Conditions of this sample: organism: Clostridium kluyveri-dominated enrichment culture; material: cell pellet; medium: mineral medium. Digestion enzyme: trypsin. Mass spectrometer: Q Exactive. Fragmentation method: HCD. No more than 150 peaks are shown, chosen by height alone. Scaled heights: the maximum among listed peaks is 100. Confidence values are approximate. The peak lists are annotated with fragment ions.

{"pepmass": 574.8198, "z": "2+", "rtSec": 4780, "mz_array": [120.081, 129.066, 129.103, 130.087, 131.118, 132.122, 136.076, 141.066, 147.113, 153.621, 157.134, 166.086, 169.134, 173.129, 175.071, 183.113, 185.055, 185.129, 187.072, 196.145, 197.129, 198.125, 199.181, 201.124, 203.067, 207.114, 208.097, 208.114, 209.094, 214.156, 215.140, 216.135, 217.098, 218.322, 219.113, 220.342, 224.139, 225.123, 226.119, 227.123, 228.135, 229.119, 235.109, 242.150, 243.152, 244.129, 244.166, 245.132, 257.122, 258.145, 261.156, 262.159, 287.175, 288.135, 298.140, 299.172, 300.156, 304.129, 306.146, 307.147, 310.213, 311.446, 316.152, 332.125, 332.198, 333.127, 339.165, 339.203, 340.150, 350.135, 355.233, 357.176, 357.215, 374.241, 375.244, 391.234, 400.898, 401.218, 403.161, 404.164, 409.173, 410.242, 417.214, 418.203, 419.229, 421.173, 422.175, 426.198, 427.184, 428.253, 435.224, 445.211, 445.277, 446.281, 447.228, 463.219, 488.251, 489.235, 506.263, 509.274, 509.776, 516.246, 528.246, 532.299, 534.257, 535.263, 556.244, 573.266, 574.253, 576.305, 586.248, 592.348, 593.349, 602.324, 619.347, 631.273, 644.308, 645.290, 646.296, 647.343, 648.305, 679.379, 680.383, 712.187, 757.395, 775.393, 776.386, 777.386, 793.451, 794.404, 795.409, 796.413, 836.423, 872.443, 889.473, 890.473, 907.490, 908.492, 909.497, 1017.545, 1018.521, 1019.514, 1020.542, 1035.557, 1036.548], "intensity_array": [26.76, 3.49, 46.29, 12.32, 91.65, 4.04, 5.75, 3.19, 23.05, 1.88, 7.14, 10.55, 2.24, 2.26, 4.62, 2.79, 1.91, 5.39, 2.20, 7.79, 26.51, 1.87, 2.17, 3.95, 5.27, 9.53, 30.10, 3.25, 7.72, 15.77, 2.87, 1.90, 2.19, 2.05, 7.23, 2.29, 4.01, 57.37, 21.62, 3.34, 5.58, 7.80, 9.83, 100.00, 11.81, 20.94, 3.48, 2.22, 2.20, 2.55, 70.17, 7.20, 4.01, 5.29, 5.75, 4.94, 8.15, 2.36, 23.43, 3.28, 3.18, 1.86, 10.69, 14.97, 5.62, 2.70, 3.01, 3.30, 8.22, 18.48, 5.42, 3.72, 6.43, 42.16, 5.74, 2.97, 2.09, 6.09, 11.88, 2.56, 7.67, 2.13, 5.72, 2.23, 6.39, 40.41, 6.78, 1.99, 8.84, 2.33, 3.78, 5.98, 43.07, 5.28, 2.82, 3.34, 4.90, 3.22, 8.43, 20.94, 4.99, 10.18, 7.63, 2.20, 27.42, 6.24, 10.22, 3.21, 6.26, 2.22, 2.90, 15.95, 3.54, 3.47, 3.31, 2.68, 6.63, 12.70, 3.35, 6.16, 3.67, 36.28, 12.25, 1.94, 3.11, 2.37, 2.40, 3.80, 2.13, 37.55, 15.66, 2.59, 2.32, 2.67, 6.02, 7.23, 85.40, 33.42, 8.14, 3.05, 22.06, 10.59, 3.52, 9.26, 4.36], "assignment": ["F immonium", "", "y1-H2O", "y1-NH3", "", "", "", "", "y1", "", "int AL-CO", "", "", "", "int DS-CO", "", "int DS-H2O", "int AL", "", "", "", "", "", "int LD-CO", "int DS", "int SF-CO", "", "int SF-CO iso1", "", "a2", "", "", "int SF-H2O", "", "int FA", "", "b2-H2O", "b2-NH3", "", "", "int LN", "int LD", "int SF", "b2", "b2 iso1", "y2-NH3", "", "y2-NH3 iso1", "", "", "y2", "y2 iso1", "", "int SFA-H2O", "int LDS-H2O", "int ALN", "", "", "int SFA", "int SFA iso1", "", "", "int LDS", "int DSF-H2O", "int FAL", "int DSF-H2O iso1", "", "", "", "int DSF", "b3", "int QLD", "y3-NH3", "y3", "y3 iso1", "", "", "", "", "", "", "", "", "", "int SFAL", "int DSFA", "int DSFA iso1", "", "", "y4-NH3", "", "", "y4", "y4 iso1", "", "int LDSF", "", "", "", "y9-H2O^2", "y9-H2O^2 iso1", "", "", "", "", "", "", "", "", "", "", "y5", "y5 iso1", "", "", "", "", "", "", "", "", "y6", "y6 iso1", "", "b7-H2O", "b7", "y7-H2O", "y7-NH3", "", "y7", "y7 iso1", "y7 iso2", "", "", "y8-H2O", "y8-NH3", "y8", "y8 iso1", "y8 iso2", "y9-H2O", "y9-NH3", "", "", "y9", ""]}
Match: IQLDSFALNK
Probability correct: 99%
Elemental formula: C52H85N13O16 | Calculated mass: 1147.6237 Da | Share of listed intensity explained: 68% | Bonds covered: 9 of 9 | Neutral mass: 1147.625 Da | Residues the ladder does not order: none